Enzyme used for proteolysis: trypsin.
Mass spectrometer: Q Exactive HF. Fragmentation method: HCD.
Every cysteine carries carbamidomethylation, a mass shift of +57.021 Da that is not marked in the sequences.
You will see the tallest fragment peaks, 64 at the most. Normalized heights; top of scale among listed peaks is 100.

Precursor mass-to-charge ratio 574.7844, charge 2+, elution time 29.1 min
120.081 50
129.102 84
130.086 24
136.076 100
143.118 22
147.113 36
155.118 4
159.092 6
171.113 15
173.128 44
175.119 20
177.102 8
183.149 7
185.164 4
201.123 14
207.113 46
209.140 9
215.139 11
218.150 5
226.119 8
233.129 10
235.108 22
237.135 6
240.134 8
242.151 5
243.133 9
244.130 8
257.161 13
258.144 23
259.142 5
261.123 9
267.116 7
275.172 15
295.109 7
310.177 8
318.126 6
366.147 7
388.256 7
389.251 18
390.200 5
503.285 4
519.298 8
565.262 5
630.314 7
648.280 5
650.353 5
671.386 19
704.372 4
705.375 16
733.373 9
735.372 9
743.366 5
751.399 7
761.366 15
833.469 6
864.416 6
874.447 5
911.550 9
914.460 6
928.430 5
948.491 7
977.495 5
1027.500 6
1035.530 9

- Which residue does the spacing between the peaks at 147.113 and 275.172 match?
  With a residue mass of 128.059, glutamine (Q) matches the gap of 128.059.

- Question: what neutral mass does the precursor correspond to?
  Mass (neutral) 1147.554 Da, computed as (m/z − 1.00728) × 2.

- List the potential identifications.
  YAYTFLDQK, near certain

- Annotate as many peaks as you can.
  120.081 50 imm F
129.102 84 y1-H2O
130.086 24 y1-NH3
136.076 100 imm Y
143.118 22 unknown
147.113 36 y1
155.118 4 unknown
159.092 6 unknown
171.113 15 unknown
173.128 44 unknown
175.119 20 unknown
177.102 8 unknown
183.149 7 unknown
185.164 4 unknown
201.123 14 unknown
207.113 46 a2
209.140 9 unknown
215.139 11 unknown
218.150 5 unknown
226.119 8 unknown
233.129 10 unknown
235.108 22 b2
237.135 6 unknown
240.134 8 unknown
242.151 5 unknown
243.133 9 unknown
244.130 8 unknown
257.161 13 y2-H2O
258.144 23 y2-NH3
259.142 5 unknown
261.123 9 unknown
267.116 7 unknown
275.172 15 y2
295.109 7 unknown
310.177 8 unknown
318.126 6 unknown
366.147 7 unknown
388.256 7 unknown
389.251 18 unknown
390.200 5 y3
503.285 4 y4
519.298 8 unknown
565.262 5 unknown
630.314 7 unknown
648.280 5 unknown
650.353 5 y5
671.386 19 unknown
704.372 4 unknown
705.375 16 unknown
733.373 9 unknown
735.372 9 unknown
743.366 5 unknown
751.399 7 y6
761.366 15 unknown
833.469 6 unknown
864.416 6 unknown
874.447 5 unknown
911.550 9 unknown
914.460 6 y7
928.430 5 unknown
948.491 7 unknown
977.495 5 unknown
1027.500 6 unknown
1035.530 9 unknown

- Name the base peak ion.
  m/z 136.076 is due to imm Y, that is, the immonium ion of tyrosine.

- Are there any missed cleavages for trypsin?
  No missed sites.

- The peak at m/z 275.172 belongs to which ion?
  The peak at m/z 275.172 is assigned to y2, which represents the last 2 residues (QK), charge 1+.